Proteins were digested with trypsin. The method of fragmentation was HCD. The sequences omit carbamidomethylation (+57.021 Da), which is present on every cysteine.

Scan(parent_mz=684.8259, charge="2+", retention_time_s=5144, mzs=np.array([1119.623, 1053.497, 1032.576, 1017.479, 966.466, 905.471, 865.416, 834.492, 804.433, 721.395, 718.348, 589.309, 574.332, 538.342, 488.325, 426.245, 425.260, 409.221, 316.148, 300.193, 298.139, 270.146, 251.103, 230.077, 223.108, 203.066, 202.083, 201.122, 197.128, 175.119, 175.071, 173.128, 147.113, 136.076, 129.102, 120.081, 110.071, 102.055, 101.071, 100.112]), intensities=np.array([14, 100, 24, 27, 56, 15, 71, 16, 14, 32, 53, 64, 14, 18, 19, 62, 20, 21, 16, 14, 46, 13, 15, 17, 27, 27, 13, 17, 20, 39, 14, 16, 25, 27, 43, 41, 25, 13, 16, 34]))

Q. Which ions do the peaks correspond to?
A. [(102.055, "immonium E"), (120.081, "immonium F"), (136.076, "immonium Y"), (173.128, "internal SL-28"), (175.071, "a2"), (175.119, "y1"), (201.122, "internal SL"), (203.066, "b2"), (298.139, "b3-18"), (316.148, "b3"), (409.221, "y4-17"), (426.245, "y4"), (589.309, "y5"), (718.348, "y6"), (865.416, "y7"), (966.466, "y8"), (1053.497, "y9")]

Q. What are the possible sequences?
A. DSLSTFEYPGPR - firm, 99%
Probably mixed in: SYSPTLFAQTVR (2+, m/z 685.36): b2 251.103, y5 574.332, y6 721.395, y7 834.492, y9 1032.576, y10 1119.623